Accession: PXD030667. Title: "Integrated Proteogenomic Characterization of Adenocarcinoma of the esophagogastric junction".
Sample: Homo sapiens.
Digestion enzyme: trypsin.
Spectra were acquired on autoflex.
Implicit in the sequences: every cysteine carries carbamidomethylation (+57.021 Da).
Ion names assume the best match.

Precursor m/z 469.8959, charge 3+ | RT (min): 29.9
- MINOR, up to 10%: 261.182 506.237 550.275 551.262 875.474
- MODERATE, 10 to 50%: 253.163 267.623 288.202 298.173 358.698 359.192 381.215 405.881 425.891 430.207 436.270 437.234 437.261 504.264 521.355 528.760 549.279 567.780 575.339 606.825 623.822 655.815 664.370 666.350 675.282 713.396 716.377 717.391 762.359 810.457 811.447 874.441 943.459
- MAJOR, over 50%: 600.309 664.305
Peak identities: {"267.623": "b4²⁺", "288.202": "y2", "381.215": "b7-H3PO4²⁺", "430.207": "b7²⁺", "436.270": "b4-H3PO4", "437.234": "prec-H3PO4³⁺", "549.279": "y4", "600.309": "y5-CH4SO", "606.825": "y10-H3PO4²⁺", "655.815": "y10²⁺", "664.305": "y5", "713.396": "y6-CH4SO", "874.441": "y7", "875.474": "b8-H3PO4", "943.459": "y8-H3PO4"}
Proposed peptide: PLRS[Phospho]PLDNM[Oxidation]IR (near certain)
Monoisotopic mass: 1406.6741 Da
Precursor error: -5.9 ppm
Bonds covered: 5 of 10
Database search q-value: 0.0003
Protein match: Transcription factor ETV6 (ETV6, P41212)
Location: 200-210
Taxon: Homo sapiens